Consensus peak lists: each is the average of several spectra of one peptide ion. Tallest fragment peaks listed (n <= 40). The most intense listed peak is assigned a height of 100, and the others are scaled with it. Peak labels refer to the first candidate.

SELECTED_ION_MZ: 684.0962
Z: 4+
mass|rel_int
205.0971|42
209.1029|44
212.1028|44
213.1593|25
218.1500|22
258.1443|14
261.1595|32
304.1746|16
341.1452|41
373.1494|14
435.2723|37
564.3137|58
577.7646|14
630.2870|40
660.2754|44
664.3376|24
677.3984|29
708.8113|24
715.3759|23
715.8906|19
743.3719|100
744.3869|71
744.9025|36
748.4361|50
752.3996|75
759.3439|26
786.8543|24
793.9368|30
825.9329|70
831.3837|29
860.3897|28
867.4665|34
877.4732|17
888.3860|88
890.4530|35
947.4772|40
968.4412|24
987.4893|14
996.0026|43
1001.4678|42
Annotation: y3 = 435.2723, y4 = 564.3137, y5 = 677.3984, y6 = 748.4361, y7 = 877.4732, y13^2+ = 752.3996, y14^2+ = 825.9329, y15^2+ = 890.4530, y16^2+ = 947.4772, y17^2+ = 996.0026, y17^3+ = 664.3376, b2 = 258.1443, b5 = 630.2870, b6 = 743.3719, y12-NH3^2+ = 715.3759, y17-NH3^2+ = 987.4893, FG internal = 205.0971, PN internal = 212.1028, FL internal = 261.1595, PNE internal = 341.1452, GEW internal = 373.1494, b6 isotope = 744.3869
Call: KEGEWIPNEFGGRENLEAIEFLR [high, 99%]
Calculated mass: 2732.3558 Da; Protein's organism: Escherichia coli; Residues whose order the peaks leave open: K1-E2, G3-W5, G11-L16, F21-R23

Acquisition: Biological source: Escherichia coli. MS2 fragmentation method: HCD.